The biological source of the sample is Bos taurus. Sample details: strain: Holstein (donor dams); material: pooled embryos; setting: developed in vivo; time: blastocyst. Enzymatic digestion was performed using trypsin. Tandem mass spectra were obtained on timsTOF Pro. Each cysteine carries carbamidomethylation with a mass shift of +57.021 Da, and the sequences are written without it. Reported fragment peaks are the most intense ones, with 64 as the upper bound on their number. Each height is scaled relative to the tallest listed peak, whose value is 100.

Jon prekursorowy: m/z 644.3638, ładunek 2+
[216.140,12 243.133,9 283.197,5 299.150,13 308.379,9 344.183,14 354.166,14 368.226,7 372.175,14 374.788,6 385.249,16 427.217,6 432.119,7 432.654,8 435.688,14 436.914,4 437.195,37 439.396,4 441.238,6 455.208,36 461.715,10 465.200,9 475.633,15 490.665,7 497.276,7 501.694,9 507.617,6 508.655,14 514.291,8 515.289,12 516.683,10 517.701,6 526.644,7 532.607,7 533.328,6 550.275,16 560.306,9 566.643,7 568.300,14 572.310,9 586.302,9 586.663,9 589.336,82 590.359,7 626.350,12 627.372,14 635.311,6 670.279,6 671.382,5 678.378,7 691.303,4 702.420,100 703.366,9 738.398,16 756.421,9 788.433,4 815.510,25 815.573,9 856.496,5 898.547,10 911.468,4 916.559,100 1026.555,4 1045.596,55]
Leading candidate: ELETLLGFPLR
P(correct): 99%
Alternatives: none
Modifications: none; Elemental formula: C60H98N14O17; Calculated mass: 1286.7234 Da; Share of listed intensity explained: 59%; Cleavages seen: 7 of 10; Neutral mass: 1286.713 Da; Order not fixed by the main ion series: E1-L2, P9-R11
What each peak is:
  243.133 b2
  344.183 a3
  354.166 b3-H2O
  368.226 y3-NH3
  372.175 b3
  385.249 y3
  455.208 b4-H2O
  514.291 y9-H2O++
  515.289 y4-NH3
  568.300 b5-H2O
  572.310 y5-NH3
  586.302 b5
  589.336 y5
  702.420 y6
  738.398 b7-H2O
  756.421 b7
  815.510 y7
  898.547 y8-H2O
  916.559 y8
  1045.596 y9